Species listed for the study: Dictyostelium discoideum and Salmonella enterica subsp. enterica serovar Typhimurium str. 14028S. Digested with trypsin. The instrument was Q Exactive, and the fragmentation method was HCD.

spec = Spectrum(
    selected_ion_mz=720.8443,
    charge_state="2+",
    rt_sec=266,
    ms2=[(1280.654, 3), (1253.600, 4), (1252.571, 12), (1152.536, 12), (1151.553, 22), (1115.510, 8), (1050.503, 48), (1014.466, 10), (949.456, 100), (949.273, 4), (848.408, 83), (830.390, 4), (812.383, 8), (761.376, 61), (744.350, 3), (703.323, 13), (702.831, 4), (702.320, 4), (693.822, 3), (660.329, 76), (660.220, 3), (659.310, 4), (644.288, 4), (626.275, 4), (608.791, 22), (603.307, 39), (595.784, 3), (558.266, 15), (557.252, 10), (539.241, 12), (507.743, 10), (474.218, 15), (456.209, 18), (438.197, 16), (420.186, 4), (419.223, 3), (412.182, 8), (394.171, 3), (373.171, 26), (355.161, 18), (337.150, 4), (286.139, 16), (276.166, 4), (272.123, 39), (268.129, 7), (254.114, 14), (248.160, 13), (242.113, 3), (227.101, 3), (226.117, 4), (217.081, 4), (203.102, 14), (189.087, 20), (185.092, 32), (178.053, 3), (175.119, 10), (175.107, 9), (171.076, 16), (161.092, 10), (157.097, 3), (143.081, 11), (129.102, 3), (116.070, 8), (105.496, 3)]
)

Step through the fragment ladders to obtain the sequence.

The neutral mass calculated from the precursor m/z 720.8443 and charge 2+ is 1439.674 Da.

y series, C-terminal end first, starting from the mass of water plus a proton (19.018):
y1 175.119: +156.101 = R
y2 276.166: +101.047 = T
y3 419.223: +143.057 = E(+14.02)
y5 603.307: +184.084 = a gap consistent with P + S
y6 660.329: +57.022 = G
y7 761.376: +101.047 = T
y8 848.408: +87.032 = S
y9 949.456: +101.048 = T
y10 1050.503: +101.047 = T
y11 1151.553: +101.050 = T
MH+ exceeds the last y ion by 289.13, corresponding to a gap, not read here

The steps fix <289.13>TTTSTG<184.084>E(me)TR, where a mass stands for residues that they leave open.

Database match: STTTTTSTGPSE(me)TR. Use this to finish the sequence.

289.13: STT, 289.127 by calculation
184.084: PS, 184.085 by calculation
Total: 1439.674 Da calculated, 1439.674 Da from the precursor.

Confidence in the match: 90%
Explained peaks: y9+ (949.46), y8+ (848.41), y6+ (660.33), y7+ (761.38), y10+ (1050.50), y5+ (603.31), b3-H2O+ (272.12), PS internal (185.09), b4-H2O+ (373.17), y11+ (1151.55), b2+ (189.09), b2-H2O+ (171.08), b5-H2O+ (474.22), TT internal (203.10), a2+ (161.09), y1+ (175.12), TT-CO internal (175.11), y2+ (276.17), y8-H2O+ (830.39), PS-CO internal (157.10), y7-NH3+ (744.35), y3+ (419.22), GPS internal (242.11)